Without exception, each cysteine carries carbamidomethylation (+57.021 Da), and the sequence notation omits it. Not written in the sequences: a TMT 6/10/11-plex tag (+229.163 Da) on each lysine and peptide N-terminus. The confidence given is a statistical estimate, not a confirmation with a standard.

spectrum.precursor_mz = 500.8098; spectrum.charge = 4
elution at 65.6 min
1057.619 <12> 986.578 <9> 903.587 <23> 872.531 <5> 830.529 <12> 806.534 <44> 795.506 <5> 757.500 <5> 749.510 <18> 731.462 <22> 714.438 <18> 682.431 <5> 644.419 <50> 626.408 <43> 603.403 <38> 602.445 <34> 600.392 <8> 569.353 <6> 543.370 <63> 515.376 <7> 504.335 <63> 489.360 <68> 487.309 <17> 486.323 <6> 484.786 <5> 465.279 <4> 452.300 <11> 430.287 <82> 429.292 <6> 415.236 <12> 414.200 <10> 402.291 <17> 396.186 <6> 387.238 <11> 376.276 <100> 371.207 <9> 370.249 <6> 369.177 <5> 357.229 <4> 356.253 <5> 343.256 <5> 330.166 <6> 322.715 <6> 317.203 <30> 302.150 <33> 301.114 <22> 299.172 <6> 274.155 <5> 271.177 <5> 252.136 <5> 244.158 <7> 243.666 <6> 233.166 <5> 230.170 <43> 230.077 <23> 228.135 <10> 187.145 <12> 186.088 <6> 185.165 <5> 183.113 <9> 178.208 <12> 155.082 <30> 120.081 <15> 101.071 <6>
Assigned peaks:
- Imm-Q, 101.07
- int(GGA), 186.09
- int(VQ), 228.14
- int(DGG), 230.08
- cleaved tag, 230.17
- y_2-NH3++, 244.16
- int(GGAL), 299.17
- int(DGGA), 301.11
- b_1, 317.20
- int(TLD), 330.17
- y_1, 376.28
- a_2, 402.29
- b_2, 430.29
- y_2-H2O, 486.32
- y_2-NH3, 487.31
- y_2, 504.34
- a_3, 515.38
- b_3, 543.37
- y_3, 603.40
- b_4-H2O, 626.41
- b_4, 644.42
- y_4-NH3, 714.44
- y_4, 731.46
- b_5, 757.50
- y_5, 830.53
- b_6, 872.53
- b_8, 986.58
- b_9, 1057.62
Ranked matches:
1. SIITLDGGALVQVQK (99%)
Formula: C84[13C]8H160N20[15N]2O26
Explained intensity: 61%
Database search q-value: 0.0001
Observed mass: 1999.210 Da
Residues the ladder does not order: none

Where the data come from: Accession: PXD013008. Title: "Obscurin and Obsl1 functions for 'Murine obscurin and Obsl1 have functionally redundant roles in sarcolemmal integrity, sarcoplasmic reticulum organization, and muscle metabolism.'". The sample was prepared from Mus musculus. Sample conditions: run type: fraction series; material: soleus muscle. Digestion protease: trypsin. Data were collected with HCD fragmentation on LTQ Orbitrap Elite.